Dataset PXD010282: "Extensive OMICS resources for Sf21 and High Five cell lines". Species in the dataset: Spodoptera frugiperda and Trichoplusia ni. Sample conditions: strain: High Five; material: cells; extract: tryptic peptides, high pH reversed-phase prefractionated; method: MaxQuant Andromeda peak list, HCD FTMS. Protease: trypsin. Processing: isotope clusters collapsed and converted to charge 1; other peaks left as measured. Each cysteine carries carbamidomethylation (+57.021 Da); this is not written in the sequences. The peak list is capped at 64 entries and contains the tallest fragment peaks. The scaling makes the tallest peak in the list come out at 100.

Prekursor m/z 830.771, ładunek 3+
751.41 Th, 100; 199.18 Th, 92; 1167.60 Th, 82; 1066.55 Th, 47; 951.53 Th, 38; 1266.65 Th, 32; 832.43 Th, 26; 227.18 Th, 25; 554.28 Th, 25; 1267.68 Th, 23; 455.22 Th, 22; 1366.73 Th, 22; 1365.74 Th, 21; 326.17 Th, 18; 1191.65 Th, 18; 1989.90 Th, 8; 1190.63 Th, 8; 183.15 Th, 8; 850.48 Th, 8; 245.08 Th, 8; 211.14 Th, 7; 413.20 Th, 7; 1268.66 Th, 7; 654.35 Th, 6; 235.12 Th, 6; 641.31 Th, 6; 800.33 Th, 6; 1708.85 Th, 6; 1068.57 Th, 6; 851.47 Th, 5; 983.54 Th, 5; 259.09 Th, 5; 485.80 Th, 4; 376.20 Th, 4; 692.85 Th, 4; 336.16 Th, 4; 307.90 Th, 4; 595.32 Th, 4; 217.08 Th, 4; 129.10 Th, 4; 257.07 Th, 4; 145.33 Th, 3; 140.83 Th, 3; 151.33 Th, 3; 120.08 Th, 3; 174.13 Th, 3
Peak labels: 654.35 = y5 | 751.41 = y6 | 376.20 = y6^2 | 850.48 = y7 | 951.53 = y8 | 1066.55 = y9 | 1167.60 = y10 | 1266.65 = y11 | 1365.74 = y12 | 1708.85 = y15 | 227.18 = b2 | 129.10 = y1-H2O | 554.28 = b5-H2O | 199.18 = a2 | 183.15 = int(PI-CO) | 211.14 = int(PI) | 217.08 = int(ES) | 235.12 = int(PH) | 245.08 = int(DE) | 259.09 = int(EE) | 326.17 = int(PID) | 413.20 = int(SPID) | 455.22 = int(PIDE)
Top hit: LIEESPIDEVVVTN(+0.98)TVPHELQK
Confidence: 90%
Mods: deamidation on N14
Molecular formula: C110H180N26O39
Organism: Trichoplusia ni
Measured neutral mass: 2489.291 Da
Order taken from the database: E3-I7, D8-V10, H18-K22